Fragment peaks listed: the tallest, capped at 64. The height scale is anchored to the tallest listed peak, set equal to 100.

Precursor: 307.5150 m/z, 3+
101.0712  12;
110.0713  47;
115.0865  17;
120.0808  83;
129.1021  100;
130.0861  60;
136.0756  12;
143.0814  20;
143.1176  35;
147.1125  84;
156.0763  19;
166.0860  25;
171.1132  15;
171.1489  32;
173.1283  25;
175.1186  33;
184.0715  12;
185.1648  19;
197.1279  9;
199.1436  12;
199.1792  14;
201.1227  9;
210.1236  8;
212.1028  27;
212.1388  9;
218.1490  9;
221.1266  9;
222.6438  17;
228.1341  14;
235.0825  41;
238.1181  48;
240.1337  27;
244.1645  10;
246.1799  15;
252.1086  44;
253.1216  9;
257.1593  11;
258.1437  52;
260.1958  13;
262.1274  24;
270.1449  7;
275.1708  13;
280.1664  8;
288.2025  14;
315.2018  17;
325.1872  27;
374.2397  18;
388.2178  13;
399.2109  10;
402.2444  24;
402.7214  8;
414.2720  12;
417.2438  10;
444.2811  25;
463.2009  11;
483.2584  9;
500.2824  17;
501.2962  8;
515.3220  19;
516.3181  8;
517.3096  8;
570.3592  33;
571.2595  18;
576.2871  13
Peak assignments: 147.1125 -> y1 +K, 246.1799 -> y2 +V, 570.3592 -> y5 +PNI, 129.1021 -> y1-H2O, 130.0861 -> y1-NH3, 402.7214 -> y7-NH3^2, 110.0713 -> imm H
Rank 1: VNHPNIVK [probable, 90%]
Mass error: -0.8 ppm; Matched intensity: 24%; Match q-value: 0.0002; Precursor neutral mass: 919.523 Da

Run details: The sample material stems from Homo sapiens. Conditions of this sample: strain: HEK293T; material: cell lysate; extract: anti-FLAG immunoprecipitate, 3×FLAG peptide eluate; time: 48 h after transfection. The protease here was trypsin. Mass spectrometer Q Exactive HF, fragmentation HCD.